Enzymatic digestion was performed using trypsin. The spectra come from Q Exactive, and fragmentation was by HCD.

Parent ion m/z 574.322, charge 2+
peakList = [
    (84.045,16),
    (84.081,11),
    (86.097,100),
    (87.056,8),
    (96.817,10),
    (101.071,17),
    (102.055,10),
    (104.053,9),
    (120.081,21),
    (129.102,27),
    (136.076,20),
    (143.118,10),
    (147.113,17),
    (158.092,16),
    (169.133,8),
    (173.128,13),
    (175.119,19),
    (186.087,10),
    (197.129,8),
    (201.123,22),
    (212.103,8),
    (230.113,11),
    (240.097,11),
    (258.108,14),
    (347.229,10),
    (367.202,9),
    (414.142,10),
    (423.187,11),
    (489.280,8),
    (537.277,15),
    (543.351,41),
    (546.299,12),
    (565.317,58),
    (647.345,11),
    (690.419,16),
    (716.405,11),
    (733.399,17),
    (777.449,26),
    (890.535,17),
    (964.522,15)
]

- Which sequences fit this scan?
  QELSFPVTVK
Assignment confidence: 0.99

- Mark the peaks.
  84.045 → imm E-H2O
84.081 → imm K-NH3
86.097 → imm L/I
101.071 → a1
102.055 → imm E
120.081 → imm F
129.102 → y1-H2O
147.113 → y1
169.133 → internal PV-CO
173.128 → internal LS-CO
197.129 → internal PV
201.123 → internal LS
230.113 → a2
240.097 → b2-H2O
258.108 → b2
347.229 → y3
543.351 → y5
565.317 → precursor-H2O 2+
690.419 → y6
777.449 → y7
890.535 → y8

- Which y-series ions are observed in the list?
  y1, y3, y5, y6, y7 and y8.

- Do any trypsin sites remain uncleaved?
  There are none.

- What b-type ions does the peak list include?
  b2.

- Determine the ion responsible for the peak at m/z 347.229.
  m/z: 347.229 | Ion: y3 | Description: the last 3 residues (TVK), charge 1+